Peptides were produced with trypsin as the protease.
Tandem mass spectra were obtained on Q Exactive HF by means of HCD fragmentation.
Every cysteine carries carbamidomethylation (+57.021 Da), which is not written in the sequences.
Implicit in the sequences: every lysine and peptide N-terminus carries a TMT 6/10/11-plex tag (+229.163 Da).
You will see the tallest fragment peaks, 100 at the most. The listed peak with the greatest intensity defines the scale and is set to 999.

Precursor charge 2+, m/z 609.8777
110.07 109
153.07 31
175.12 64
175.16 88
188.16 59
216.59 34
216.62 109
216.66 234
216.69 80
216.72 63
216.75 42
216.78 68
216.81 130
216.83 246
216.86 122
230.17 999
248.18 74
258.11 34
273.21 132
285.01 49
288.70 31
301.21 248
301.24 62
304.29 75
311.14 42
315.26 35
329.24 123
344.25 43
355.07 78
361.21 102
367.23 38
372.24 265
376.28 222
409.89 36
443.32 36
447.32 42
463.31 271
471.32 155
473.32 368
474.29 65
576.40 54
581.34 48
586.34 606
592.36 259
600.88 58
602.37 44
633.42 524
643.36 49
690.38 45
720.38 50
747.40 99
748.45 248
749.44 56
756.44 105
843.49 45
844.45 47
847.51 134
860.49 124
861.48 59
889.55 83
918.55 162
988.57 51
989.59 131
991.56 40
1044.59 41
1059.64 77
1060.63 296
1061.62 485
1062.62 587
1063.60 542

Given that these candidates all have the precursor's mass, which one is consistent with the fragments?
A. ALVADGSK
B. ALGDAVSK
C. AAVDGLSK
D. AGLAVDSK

Choose C, AAVDGLSK. b and y ions that find a matching peak: 6 for A, 10 for B, 14 for C and 8 for D.

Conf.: high, 99%
Peak labels: intact tag = 230.17, b4 = 586.34, y4 = 633.42, y2 = 463.31, b2 = 372.24, b1 = 301.21, y5 = 748.45, y1 = 376.28, y7 = 918.55, b3 = 471.32, y6 = 847.51, a1 = 273.21, b6 = 756.44, precursor-18^2 = 600.88, y3 = 576.40, b5 = 643.36, b7 = 843.49, a2 = 344.25, a3 = 443.32